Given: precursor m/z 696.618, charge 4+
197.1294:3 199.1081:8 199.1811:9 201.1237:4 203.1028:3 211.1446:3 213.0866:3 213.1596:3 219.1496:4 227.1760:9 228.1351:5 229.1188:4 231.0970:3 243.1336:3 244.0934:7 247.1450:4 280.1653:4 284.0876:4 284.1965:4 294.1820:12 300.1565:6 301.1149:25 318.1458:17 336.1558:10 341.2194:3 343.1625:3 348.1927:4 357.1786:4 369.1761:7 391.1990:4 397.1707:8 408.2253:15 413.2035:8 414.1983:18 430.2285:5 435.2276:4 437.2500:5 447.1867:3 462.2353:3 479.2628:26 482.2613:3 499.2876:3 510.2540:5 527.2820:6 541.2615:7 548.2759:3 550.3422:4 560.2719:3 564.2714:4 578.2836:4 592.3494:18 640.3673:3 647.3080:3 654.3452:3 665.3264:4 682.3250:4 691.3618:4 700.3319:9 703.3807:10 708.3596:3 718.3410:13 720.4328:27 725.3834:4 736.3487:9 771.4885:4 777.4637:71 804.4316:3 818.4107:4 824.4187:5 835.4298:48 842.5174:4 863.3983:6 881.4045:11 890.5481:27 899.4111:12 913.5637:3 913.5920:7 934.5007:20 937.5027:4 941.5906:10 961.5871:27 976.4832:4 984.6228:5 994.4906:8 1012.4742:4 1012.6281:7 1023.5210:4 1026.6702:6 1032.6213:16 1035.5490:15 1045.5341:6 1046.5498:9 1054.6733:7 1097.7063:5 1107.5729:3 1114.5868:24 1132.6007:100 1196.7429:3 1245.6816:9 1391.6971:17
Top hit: STFVETAYLLINGELPTVDQLANFK (confidence 99%)
Intensity explained: 61%
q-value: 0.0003
Source protein: Citrate synthase (gltA2, A0ABY3Z882)
Protein's organism: Streptomyces rimosus
Order not fixed by the main ion series: S1-F3, L9-E14, D19-Q20, F24-K25
Assigned peaks: [(294.1820, "y(2)"), (408.2253, "y(3)"), (479.2628, "y(4)"), (592.3494, "y(5)"), (835.4298, "y(7)"), (934.5007, "y(8)"), (1035.5490, "y(9)"), (1132.6007, "y(10)"), (1245.6816, "y(11)"), (336.1558, "b(3)"), (435.2276, "b(4)"), (564.2714, "b(5)"), (665.3264, "b(6)"), (736.3487, "b(7)"), (899.4111, "b(8)"), (391.1990, "y(3)-17"), (462.2353, "y(4)-17"), (703.3807, "y(6)-17"), (818.4107, "y(7)-17"), (1114.5868, "y(10)-18"), (318.1458, "b(3)-18"), (647.3080, "b(6)-18"), (718.3410, "b(7)-18"), (881.4045, "b(8)-18"), (994.4906, "b(9)-18"), (1107.5729, "b(10)-18"), (1391.6971, "b(13)-18"), (708.3596, "a(7)"), (199.1081, "internal PT"), (199.1811, "internal LL-28"), (201.1237, "internal TV"), (203.1028, "internal ET-28"), (211.1446, "internal LP"), (213.0866, "internal ET-18"), (219.1496, "internal FV-28"), (227.1760, "internal LL"), (228.1351, "internal IN"), (229.1188, "internal VE"), (231.0970, "internal ET"), (243.1336, "internal EL"), (244.0934, "internal DQ"), (247.1450, "internal FV"), (300.1565, "internal GEL"), (301.1149, "internal NGE"), (341.2194, "internal LIN"), (343.1625, "internal VDQ"), (348.1927, "internal TFV"), (357.1786, "internal DQL"), (413.2035, "internal PTVD"), (414.1983, "internal INGE"), (541.2615, "internal PTVDQ"), (654.3452, "internal PTVDQL")]

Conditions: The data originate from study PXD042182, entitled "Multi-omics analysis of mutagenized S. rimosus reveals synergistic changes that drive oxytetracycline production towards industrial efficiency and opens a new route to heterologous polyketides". Organism: Streptomyces rimosus subsp. rimosus. Sample details: material: cells. The enzyme used for digestion was trypsin. The peptides were measured on Q Exactive HF. These are deconvoluted peaks, so an ion of higher charge, the precursor included, can appear at its 1+ m/z.